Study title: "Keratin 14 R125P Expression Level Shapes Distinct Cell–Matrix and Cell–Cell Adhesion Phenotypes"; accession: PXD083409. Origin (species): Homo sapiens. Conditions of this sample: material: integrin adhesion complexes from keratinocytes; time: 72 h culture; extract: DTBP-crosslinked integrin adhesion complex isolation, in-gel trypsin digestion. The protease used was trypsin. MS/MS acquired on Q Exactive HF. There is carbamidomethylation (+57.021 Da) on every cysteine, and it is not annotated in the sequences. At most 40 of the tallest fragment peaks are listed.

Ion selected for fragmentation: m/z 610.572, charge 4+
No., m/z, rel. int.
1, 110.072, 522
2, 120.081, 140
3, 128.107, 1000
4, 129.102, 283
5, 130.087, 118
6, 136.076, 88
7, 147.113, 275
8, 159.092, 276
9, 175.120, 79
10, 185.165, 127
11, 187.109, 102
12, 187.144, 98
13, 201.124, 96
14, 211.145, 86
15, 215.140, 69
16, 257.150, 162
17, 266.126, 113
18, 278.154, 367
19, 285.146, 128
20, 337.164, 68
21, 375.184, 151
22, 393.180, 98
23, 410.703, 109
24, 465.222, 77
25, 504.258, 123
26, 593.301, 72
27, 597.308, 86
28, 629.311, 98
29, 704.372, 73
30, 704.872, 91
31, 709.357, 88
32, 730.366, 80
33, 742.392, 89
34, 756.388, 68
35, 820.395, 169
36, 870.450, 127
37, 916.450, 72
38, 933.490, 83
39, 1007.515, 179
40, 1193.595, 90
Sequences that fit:
#1 [+42.0106]-LEAQHQALVTLWHQLHVDMK (leaning)
Observed mass: 2438.259 Da
Annotation: 128.11 a1, 110.07 immonium H, 278.15 y2, 129.10 y1-H2O, 159.09 immonium W, 147.11 y1, 1007.52 y8, 820.40 b7, 257.15 a2, 375.18 b6^2, 285.15 b2, 870.45 y7, 504.26 y8^2, 130.09 y1-NH3, 266.13 QH internal, 410.70 b7^2, 629.31 y5, 187.14 TL-CO internal, 393.18 y3, 201.12 VT internal, 704.87 y11^2 isotope, 1193.60 y9, 742.39 y6, 597.31 y9^2, 933.49 b8, 465.22 AQHQ internal, 704.37 y11^2, 916.45 b8-NH3, 215.14 TL internal, 337.16 AQH internal